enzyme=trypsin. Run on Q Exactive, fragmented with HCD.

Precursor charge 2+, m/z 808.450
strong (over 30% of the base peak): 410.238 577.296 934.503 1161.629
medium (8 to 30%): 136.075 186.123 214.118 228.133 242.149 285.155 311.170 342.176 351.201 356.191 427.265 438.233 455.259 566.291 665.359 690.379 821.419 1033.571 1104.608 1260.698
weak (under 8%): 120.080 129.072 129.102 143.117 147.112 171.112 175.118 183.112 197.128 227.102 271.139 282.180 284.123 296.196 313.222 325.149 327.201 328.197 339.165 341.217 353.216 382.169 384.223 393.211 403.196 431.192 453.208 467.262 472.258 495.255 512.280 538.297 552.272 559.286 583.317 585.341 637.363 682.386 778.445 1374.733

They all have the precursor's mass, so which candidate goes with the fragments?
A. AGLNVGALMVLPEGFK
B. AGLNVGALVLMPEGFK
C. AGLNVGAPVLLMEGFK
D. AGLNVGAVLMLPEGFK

The answer is D. Counting the matched b and y ions gives 14 for A, 14 for B, 12 for C and 17 for D.

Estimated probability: 0.99
Peak annotations:
mz,ion
147.11,y1
351.20,y3
577.30,y5
690.38,y6
821.42,y7
934.50,y8
1033.57,y9
1104.61,y10
1161.63,y11
1260.70,y12
1374.73,y13
242.15,b3
356.19,b4
455.26,b5
512.28,b6
583.32,b7
682.39,b8
129.10,y1-H2O
559.29,y5-H2O
339.17,b4-NH3
438.23,b5-NH3
495.26,b6-NH3
566.29,b7-NH3
665.36,b8-NH3
778.45,b9-NH3
328.20,a4
427.27,a5
143.12,int GL-CO
171.11,int GL
186.12,int NV-CO
214.12,int NV
227.10,int PE
228.13,int LN
271.14,int NVG
284.12,int PEG
285.16,int GLN
327.20,int LNV
341.22,int GAVL
342.18,int NVGA
384.22,int GLNV
431.19,int PEGF
120.08,immonium F